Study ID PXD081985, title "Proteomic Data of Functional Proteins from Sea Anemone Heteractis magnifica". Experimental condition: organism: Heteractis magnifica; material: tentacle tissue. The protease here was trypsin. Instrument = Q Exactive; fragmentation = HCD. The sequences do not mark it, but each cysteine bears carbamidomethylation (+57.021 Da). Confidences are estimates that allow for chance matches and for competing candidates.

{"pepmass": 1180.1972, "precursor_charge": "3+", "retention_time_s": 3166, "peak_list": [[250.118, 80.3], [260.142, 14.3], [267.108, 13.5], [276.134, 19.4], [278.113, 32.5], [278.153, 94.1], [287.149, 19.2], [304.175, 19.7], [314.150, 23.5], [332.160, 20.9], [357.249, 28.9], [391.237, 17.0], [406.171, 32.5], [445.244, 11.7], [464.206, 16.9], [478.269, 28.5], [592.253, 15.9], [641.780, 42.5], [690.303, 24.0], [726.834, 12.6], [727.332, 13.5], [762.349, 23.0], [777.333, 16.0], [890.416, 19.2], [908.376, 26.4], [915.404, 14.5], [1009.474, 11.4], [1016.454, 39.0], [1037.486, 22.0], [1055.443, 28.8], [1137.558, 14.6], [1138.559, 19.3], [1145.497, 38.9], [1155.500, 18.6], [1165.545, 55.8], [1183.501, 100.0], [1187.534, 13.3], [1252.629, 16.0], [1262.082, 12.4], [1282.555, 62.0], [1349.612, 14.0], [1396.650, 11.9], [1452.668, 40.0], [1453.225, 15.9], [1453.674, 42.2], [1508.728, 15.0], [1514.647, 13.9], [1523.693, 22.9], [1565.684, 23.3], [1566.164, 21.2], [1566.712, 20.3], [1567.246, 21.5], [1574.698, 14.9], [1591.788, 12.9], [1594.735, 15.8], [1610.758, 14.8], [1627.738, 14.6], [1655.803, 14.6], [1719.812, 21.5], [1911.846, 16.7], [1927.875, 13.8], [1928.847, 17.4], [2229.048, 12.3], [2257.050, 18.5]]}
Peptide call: FRCPEAMFQPSFLGMESAGIHETCYNSIMK 90%
Calculated monoisotopic mass: 3537.5648 Da | Precursor error: +1.4 ppm | Intensity explained: 57% | Backbone bonds with an ion: 13 of 29 | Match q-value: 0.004 | Measured neutral mass: 3537.570 Da | Order not shown by the fragments: F1-R2, P4-E5, A6-E16, G19-I20, C24-N26, M29-K30
Matched peaks: 278.15: y2+; 391.24: y3+; 478.27: y4+; 915.40: y7+; 1016.45: y8+; 1145.50: y9+; 1282.56: y10+; 641.78: y10++; 1452.67: y12+; 726.83: y12++; 1523.69: y13+; 762.35: y13++; 304.18: b2+; 464.21: b3+; 690.30: b5+; 1928.85: b16+; 2257.05: b20+; 1262.08: b22++; 260.14: y2-H2O+; 287.15: b2-NH3+; 1594.74: b13-NH3+; 1565.68: b27-H2O++; 1566.16: b27-NH3++; 250.12: int. YN-CO; 267.11: int. HE; 276.13: int. FQ; 278.11: int. YN; 314.15: int. PSF-H2O; 332.16: int. PSF; 445.24: int. PSFL; 727.33: y12++ 13C; 1453.67: y12+ 13C